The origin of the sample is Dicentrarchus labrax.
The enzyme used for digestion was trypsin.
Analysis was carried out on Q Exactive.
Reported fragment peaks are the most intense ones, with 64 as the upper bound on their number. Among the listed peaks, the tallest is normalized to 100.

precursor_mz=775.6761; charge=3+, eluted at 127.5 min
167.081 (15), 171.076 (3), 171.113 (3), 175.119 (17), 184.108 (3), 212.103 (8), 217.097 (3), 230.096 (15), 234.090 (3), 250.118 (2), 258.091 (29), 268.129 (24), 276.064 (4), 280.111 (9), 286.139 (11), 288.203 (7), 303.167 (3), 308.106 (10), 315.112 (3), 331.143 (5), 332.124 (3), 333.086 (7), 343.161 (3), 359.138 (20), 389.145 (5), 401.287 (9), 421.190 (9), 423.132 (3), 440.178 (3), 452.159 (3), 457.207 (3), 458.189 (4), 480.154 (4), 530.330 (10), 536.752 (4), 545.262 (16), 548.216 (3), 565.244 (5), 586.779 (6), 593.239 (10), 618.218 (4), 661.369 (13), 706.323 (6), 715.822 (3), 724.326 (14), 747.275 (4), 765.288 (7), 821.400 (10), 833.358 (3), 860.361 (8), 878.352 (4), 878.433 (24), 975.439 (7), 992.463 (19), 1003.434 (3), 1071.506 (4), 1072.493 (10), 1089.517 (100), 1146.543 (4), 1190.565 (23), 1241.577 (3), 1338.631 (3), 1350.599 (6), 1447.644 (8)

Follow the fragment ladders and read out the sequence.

The precursor m/z of 775.6761 at charge 3+ translates to a neutral mass of 2324.006 Da.

y ladder as read from the C-terminus, with water plus a proton (19.018) as the base:
y1 175.119: +156.101 = R
y2 288.203: +113.084 = L/I
y3 401.287: +113.084 = L/I
y4 530.330: +129.043 = E
y5 661.369: +131.039 = M
y6 821.400: +160.031 = C(+57.02)
y8 992.463: +171.063 = a gap that may be G + N (this step gives no order)
y9 1089.517: +97.054 = P
y10 1190.565: +101.048 = T
y11 1350.599: +160.034 = C(+57.02)
y12 1447.644: +97.045 = P
What remains between the final y ion and the whole peptide (MH+)? 877.37 = unidentified residues

b series, reading in from the N-terminus, initial value a proton (1.007):
b? 286.139: +285.132 = a gap that may be E + R, or V + W (this step gives no order)
b? 343.161: +57.022 = G
b? 458.189: +115.028 = D
b? 618.218: +160.029 = C(+57.02)
b? 765.288: +147.070 = F

Across the two ladders, b 765.288 to the complement of y 1447.644: 113.09 = L/I

Partial sequence: <285.132>GDC(cam)FLPC(cam)TP<171.063>C(cam)MELLR. I and L are not distinguished.

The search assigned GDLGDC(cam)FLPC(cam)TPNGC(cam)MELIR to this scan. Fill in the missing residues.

285.132: GDL, 285.132 by calculation
171.063: NG, 171.064 by calculation
The peptide's calculated mass is 2324.006 Da.

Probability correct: 99%
Peak annotations:
171.113,int(LG)
175.119,y1
184.108,int(PN-CO)
212.103,int(PN)
230.096,int(PC(cam)-CO)
258.091,int(PC(cam))
268.129,b3-H2O
276.064,int(DC(cam))
280.111,int(C(cam)F-CO)
286.139,b3
288.203,y2
308.106,int(C(cam)F)
333.086,int(GDC(cam))
343.161,b4
359.138,int(PC(cam)T)
401.287,y3
421.190,int(C(cam)FL)
423.132,int(DC(cam)F)
440.178,b5-H2O
458.189,b5
480.154,int(GDC(cam)F)
530.330,y4
536.752,y9-NH3^2
545.262,y9^2
586.779,y10-H2O^2
618.218,b6
661.369,y5
724.326,y12^2
747.275,b7-H2O
765.288,b7
821.400,y6
860.361,b8-H2O
992.463,y8
1071.506,y9-H2O
1072.493,y9-NH3
1089.517,y9
1190.565,y10
1350.599,y11
1447.644,y12